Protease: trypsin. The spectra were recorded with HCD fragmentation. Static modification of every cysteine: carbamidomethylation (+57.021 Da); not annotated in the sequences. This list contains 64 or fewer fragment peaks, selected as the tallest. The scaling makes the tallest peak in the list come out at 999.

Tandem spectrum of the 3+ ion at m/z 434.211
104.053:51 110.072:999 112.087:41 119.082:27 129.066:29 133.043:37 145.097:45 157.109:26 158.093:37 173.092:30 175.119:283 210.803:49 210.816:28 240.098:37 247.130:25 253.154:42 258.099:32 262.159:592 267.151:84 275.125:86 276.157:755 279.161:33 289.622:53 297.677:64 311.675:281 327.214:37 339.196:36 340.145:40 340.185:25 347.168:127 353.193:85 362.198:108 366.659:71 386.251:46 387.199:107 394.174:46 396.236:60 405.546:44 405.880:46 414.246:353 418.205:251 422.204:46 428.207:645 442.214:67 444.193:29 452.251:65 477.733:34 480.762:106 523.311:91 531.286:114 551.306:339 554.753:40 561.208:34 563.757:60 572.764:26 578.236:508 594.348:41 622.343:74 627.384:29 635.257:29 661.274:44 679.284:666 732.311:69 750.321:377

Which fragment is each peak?
175.119 y1 +R, 347.168 y3 +GD, 418.205 y4 +A, 578.236 y5 +C, 289.622 y5(2+), 679.284 y6 +T, 340.145 y6(2+), 750.321 y7 +A, 444.193 y8(2+) +H, 572.764 y11(2+) +GLS, 327.214 b3 +RGL, 414.246 b4 +S, 551.306 b5 +H, 276.157 b5(2+), 622.343 b6 +A, 311.675 b6(2+), 362.198 b7(2+) +T, 442.214 b8(2+) +C, 477.733 b9(2+) +A, 563.757 b11(2+) +GD, 157.109 y1-18, 158.093 y1-17, 561.208 y5-17, 661.274 y6-18, 732.311 y7-18, 366.659 y7-18(2+), 396.236 b4-18, 267.151 b5-18(2+), 353.193 b7-18(2+), 554.753 b11-18(2+), 386.251 a4, 523.311 a5, 594.348 a6, 428.207 p-18(3+), 129.066 internal AG, 145.097 internal AT-28, 173.092 internal AT, 110.072 immonium H, 112.087 immonium R-17, 133.043 immonium C(cam)

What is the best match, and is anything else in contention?
RGLSHATCAGDR
Reliability: almost certain, 99%

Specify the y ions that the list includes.
y1, y3, y4, y5, y6, y7, y8 and y11.